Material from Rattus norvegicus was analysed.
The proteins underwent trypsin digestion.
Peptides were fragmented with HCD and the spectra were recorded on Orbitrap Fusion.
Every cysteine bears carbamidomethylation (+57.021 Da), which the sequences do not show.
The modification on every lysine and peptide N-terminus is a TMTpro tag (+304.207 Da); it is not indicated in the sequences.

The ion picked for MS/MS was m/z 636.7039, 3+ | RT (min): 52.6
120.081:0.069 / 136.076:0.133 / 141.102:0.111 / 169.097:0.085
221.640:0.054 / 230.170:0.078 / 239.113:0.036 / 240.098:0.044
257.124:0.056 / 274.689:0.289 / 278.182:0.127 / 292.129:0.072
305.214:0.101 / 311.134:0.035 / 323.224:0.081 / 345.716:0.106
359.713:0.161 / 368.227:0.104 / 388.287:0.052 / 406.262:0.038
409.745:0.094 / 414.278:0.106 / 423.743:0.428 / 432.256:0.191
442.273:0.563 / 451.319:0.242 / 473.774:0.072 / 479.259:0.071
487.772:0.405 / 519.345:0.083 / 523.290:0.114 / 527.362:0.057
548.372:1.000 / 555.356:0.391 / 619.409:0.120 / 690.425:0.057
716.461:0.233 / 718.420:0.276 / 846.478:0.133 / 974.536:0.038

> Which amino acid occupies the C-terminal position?
K, lysine.

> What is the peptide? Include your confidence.
HLYQQAFPAPK - firm

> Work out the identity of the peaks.
120.081  F immonium
136.076  Y immonium
141.102  int. PA-CO
169.097  int. PA
221.640  b1²⁺
257.124  int. QQ
274.689  y2²⁺
278.182  b2²⁺
292.129  int. YQ
305.214  intact tag
359.713  b3²⁺
414.278  a1
423.743  b4²⁺
442.273  b1
451.319  y1
479.259  b5-NH3²⁺
487.772  b5²⁺
523.290  b6²⁺
527.362  a2
548.372  y2
555.356  b2
619.409  y3
690.425  a3
716.461  y4
718.420  b3
846.478  b4
974.536  b5

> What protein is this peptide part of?
Atlastin-1 (Atl1, Q6PST4), residues 536 to 546.

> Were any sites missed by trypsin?
No.

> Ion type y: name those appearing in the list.
y1, y2, y3 and y4.